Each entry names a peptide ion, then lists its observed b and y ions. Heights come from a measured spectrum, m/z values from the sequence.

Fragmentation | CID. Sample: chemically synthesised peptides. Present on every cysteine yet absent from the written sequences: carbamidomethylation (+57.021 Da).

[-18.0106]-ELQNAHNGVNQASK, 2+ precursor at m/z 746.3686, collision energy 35
225.123:40 b2
234.145:100 y2
305.182:130 y3
352.190:20 y7++
353.182:220 b3
423.696:20 b8++
433.241:90 y4
467.225:210 b4
473.230:20 b9++
477.741:140 y9++
513.260:60 y10++
530.252:100 b10++
538.262:649 b5
547.283:470 y5
570.281:170 y11++
594.281:200 b11++
629.800:120 b12++
634.311:60 y12++
646.352:80 y6
673.316:60 b13++
675.321:480 b6
703.373:649 y7
789.364:470 b7
817.416:999 y8
846.385:110 b8
945.454:559 b9
954.475:949 y9
1025.512:230 y10
1059.497:200 b10
1139.555:90 y11
1187.555:260 b11
1258.592:290 b12
1345.624:140 b13

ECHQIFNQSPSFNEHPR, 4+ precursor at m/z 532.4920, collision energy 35
272.172:62 y2
328.495:83 y8+++
334.645:10 b5++
357.505:31 y9+++
400.196:42 y6++
408.179:42 b6++
409.231:42 y3
427.139:52 b3
438.206:73 y11+++
443.712:62 y7++
465.200:62 b7++
487.229:166 y12+++
492.238:999 y8++
538.273:10 y4
555.198:73 b4
572.746:104 b9++
599.784:83 y10++
613.296:31 y15+++
619.265:10 b15+++
621.272:21 b10++
651.616:52 b16+++
652.316:52 y5
656.805:291 y11++
664.788:10 b11++
666.639:21 y16+++
668.282:62 b5
730.339:73 y12++
786.881:21 y13++
799.385:31 y6
815.350:31 b6
886.417:21 y7

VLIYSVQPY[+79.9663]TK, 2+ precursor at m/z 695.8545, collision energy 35
213.160:80 b2
248.160:10 y2
326.244:130 b3
451.705:30 y7++
489.307:90 b4
491.190:40 y3
533.236:50 y8++
576.339:70 b5
588.243:999 y4
589.778:450 y9++
646.320:80 y10++
675.408:240 b6
716.302:50 y5
803.466:270 b7
815.370:150 y6
902.402:480 y7
1065.465:390 y8
1143.549:10 b9
1178.549:140 y9
1244.596:10 b10

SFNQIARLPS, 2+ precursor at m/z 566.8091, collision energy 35
203.103:440 y2
235.108:30 b2
316.187:140 y3
349.151:20 b3
409.219:30 b7++
449.759:160 y8++
465.761:80 b8++
472.288:260 y4
477.209:90 b4
514.288:370 b9++
523.293:50 y9++
543.325:519 y5
590.293:180 b5
656.409:170 y6
661.330:80 b6
784.468:50 y7
817.432:240 b7
898.510:70 y8
930.516:999 b8

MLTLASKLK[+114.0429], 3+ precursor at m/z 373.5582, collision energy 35
187.624:370 y2++
245.132:400 b2
251.671:20 y3++
261.156:260 y1
295.187:80 y4++
330.706:120 y5++
346.180:80 b3
387.248:130 y6++
429.760:110 b8++
437.771:619 y7++
459.264:90 b4
494.313:759 y8++
502.335:999 y3
530.301:30 b5
589.367:230 y4
617.333:20 b6
660.404:559 y5
745.428:10 b7
773.488:60 y6

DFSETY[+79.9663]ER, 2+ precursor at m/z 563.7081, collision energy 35
175.119:110 y1
263.103:310 b2
304.162:80 y2
324.623:20 y4++
350.135:110 b3
389.144:50 y5++
432.660:250 y6++
479.177:120 b4
506.195:230 y7++
547.191:360 y3
580.225:80 b5
648.239:519 y4
777.281:50 y5
823.255:30 b6
864.313:999 y6
952.297:30 b7

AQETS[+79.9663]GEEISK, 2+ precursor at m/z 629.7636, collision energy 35
200.103:639 b2
234.145:609 y2
329.146:609 b3
347.229:320 y3
415.171:10 y7++
430.193:180 b4
465.694:60 y8++
476.271:709 y4
530.216:140 y9++
594.245:430 y10++
597.192:20 b5
605.314:120 y5
654.213:30 b6
662.336:509 y6
783.256:260 b7
829.334:529 y7
912.298:220 b8
930.382:999 y8
1025.382:440 b9
1059.424:689 y9
1112.414:410 b10

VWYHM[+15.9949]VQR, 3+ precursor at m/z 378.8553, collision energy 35
201.627:20 y3++
275.144:10 y4++
286.155:140 b2
343.674:40 y5++
367.160:10 b5++
402.246:20 y3
416.694:10 b6++
425.205:999 y6++
518.245:529 y7++
549.281:20 y4

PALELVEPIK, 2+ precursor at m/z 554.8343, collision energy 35
169.097:170 b2
260.197:20 y2
282.181:210 b3
357.250:370 y3
411.224:360 b4
414.247:20 y7++
470.789:60 y8++
486.292:350 y4
506.308:50 y9++
524.308:330 b5
585.361:559 y5
623.376:260 b6
698.445:699 y6
752.419:280 b7
827.487:679 y7
849.472:40 b8
940.571:999 y8
962.556:150 b9
1011.608:280 y9

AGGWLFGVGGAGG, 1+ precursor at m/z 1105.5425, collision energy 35
417.209:10 y6
474.231:120 y7
485.251:30 b5
621.299:240 y8
632.319:140 b6
689.341:110 b7
734.383:120 y9
788.409:719 b8
845.430:160 b9
902.452:180 b10
920.462:30 y10
973.489:999 b11
977.484:60 y11
1030.510:250 b12

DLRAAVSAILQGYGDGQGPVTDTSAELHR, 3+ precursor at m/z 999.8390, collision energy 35
312.178:86 y2
385.219:86 b3
392.719:57 b8++
407.214:29 y7++
425.262:228 y3
449.261:86 b9++
456.257:29 b4
515.252:114 y9++
527.294:114 b5
554.305:200 y4
564.786:57 y10++
569.833:86 b11++
598.343:171 b12++
613.312:285 y11++
625.342:200 y5
626.362:342 b6
641.823:257 y12++
679.875:86 b13++
705.852:57 y13++
708.386:171 b14++
712.374:371 y6
713.394:143 b7
734.363:999 y14++
765.899:143 b15++
784.431:428 b8
791.876:171 y15++
794.410:86 b16++
813.421:885 y7
820.387:257 y16++
858.439:171 b17++
886.950:228 b18++
897.515:828 b9
901.919:257 y17++
928.448:628 y8
930.430:856 y18++
935.476:228 b19++
985.010:200 b20++
1010.599:514 b10
1029.496:942 y9
1035.534:143 b21++
1051.001:371 y20++
1093.048:171 b22++
1107.543:257 y21++
1128.564:200 y10
1138.658:799 b11
1143.062:171 y22++
1143.572:143 b23++
1187.088:257 b24++
1195.679:257 b12
1222.606:143 b25++
1225.617:542 y11
1236.112:257 y24++
1271.630:200 y25++
1282.639:856 y12
1287.128:143 b26++
1307.149:257 y26++
1343.670:57 b27++
1358.743:428 b13
1385.199:86 y27++
1410.697:114 y13
1412.199:342 b28++
1415.764:171 b14
1441.741:57 y28++
1467.719:200 y14
1530.791:571 b15
1582.746:57 y15
1587.812:86 b16
1639.767:143 y16
1715.871:200 b17
1772.893:114 b18
1859.852:57 y18

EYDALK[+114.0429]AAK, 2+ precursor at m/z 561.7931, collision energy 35
218.150:150 y2
266.166:30 y4++
289.187:500 y3
293.113:80 b2
322.708:10 y5++
358.227:120 y6++
408.140:50 b3
415.740:230 y7++
453.222:20 b7++
479.177:60 b4
497.272:240 y8++
531.325:999 y4
592.261:110 b5
644.409:589 y5
715.446:300 y6
830.473:659 y7
834.399:120 b6
905.436:80 b7
976.473:290 b8

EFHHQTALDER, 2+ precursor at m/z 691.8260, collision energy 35
304.162:999 y2
414.177:200 b3
419.188:70 y3
485.241:180 y8++
532.273:70 y4
551.236:100 b4
553.771:839 y9++
603.310:100 y5
604.770:30 b10++
627.305:290 y10++
679.295:120 b5
704.357:290 y6
780.342:40 b6
832.416:440 y7
851.379:60 b7
964.464:70 b8
969.475:699 y8
1079.490:959 b9
1106.534:20 y9
1208.533:60 b10

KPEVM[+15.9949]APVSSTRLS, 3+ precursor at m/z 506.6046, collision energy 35
219.134:21 y2
226.155:21 b2
227.637:82 b4++
282.161:21 y5++
301.154:51 b5++
325.677:113 y6++
336.673:62 b6++
355.198:21 b3
375.235:51 y3
385.199:227 b7++
423.738:391 y8++
434.733:566 b8++
454.266:309 b4
459.256:31 y9++
476.283:165 y4
478.250:422 b9++
521.766:72 b10++
532.774:10 y10++
563.315:288 y5
572.289:31 b11++
582.308:10 y11++
601.301:72 b5
646.829:10 y12++
650.347:999 y6
672.339:330 b6
695.356:31 y13++
706.882:443 b13++
749.415:62 y7
846.468:41 y8
868.460:113 b8
955.492:10 b9